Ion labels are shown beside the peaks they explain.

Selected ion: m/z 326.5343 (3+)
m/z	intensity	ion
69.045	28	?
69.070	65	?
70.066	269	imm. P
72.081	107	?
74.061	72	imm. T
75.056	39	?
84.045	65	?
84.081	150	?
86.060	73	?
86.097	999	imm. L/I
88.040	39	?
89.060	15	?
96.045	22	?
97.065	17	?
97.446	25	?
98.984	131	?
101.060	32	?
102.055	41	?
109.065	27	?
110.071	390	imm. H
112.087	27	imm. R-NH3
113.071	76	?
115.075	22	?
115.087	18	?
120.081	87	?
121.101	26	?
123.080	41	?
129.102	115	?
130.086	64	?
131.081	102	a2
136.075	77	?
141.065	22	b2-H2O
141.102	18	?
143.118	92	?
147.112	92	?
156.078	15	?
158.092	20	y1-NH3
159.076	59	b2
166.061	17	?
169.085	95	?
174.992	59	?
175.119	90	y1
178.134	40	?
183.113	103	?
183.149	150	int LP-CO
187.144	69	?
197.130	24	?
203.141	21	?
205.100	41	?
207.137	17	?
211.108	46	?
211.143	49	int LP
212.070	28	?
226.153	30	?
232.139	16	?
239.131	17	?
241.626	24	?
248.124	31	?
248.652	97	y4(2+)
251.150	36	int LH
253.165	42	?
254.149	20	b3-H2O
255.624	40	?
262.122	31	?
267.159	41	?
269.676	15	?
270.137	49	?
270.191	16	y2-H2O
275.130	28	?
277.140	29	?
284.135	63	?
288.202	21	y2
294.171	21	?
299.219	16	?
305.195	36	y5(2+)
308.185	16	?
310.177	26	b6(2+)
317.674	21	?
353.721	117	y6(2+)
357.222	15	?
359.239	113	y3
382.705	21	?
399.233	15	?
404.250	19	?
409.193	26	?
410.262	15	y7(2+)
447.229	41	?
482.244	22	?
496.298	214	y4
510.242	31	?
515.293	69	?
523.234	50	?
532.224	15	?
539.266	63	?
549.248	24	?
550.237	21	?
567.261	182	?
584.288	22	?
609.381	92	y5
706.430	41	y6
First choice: GTLPLHALR [near certain, 99%]
Mods: none; Matched intensity: 48%; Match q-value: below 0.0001; Protein match: Protein shisa-7 (Shisa7, Q8C3Q5); Protein positions: 365-373

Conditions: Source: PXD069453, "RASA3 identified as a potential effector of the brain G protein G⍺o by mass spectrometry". The biological source of the sample is Mus musculus. Conditions of this sample: material: whole brain lysate immunoprecipitate; treatment: anti-Gαo IP, GTPγS; dose: 100 µM nucleotide; extract: gel plug in-gel tryptic digest. Protein digestion was performed with trypsin. Acquisition details: instrument Q Exactive Plus, fragmentation HCD.